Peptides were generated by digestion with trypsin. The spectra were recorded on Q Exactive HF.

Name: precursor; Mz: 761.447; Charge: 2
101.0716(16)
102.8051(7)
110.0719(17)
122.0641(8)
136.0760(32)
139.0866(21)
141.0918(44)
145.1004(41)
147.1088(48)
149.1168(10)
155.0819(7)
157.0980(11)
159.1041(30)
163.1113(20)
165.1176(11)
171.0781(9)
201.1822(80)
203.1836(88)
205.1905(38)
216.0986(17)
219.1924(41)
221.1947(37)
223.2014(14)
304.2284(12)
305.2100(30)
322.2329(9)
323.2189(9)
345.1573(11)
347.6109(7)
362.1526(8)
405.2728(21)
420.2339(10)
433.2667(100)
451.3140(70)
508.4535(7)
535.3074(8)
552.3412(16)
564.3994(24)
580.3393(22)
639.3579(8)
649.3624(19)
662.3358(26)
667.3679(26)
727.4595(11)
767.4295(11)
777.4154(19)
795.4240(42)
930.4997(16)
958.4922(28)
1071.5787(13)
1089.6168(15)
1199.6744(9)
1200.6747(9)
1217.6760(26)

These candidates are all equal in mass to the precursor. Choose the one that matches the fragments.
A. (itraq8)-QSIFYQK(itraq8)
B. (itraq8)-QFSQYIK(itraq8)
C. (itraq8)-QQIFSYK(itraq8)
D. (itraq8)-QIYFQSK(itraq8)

B - (itraq8)-QFSQYIK(itraq8). The b and y ion matches total 4 for A, 10 for B, 4 for C and 4 for D.

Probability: 99%
Identified fragments: 451.3140 -> y1 +K(itraq8), 564.3994 -> y2 +I, 727.4595 -> y3 +Y, 1089.6168 -> y6 +FSQ, 433.2667 -> b1 +(itraq8)-Q, 580.3393 -> b2 +F, 667.3679 -> b3 +S, 795.4240 -> b4 +Q, 958.4922 -> b5 +Y, 1071.5787 -> b6 +I, 649.3624 -> b3-H2O, 777.4154 -> b4-H2O, 405.2728 -> a1, 552.3412 -> a2, 767.4295 -> a4, 101.0716 -> Q immonium, 136.0760 -> Y immonium, 305.2100 -> tag ion